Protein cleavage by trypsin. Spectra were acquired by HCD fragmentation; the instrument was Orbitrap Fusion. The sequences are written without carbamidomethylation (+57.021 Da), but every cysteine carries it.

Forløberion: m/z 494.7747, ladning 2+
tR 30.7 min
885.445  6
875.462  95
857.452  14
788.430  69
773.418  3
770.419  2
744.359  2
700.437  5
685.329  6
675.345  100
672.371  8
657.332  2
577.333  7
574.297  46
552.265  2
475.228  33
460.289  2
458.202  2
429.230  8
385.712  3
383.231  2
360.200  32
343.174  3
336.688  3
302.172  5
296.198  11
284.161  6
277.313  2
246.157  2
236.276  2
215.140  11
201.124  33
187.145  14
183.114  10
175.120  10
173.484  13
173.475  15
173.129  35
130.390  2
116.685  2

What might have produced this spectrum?
  ISLTVDNAR (confident)

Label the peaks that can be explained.
mz,ion
175.120,y1 +R
246.157,y2 +A
360.200,y3 +N
475.228,y4 +D
574.297,y5 +V
675.345,y6 +T
788.430,y7 +L
875.462,y8 +S
201.124,b2 +IS
343.174,y3-NH3
458.202,y4-NH3
657.332,y6-H2O
770.419,y7-H2O
385.712,y7-H2O 2+
857.452,y8-H2O
429.230,y8-H2O 2+
183.114,b2-H2O
296.198,b3-H2O
173.129,a2
187.145,int(LT-CO)
215.140,int(LT)
284.161,int(SLT-H2O)
302.172,int(SLT)

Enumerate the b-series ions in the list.
b2.

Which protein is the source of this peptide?
LL-diaminopimelate aminotransferase (dapL, Q72BI1), residues 369 to 377.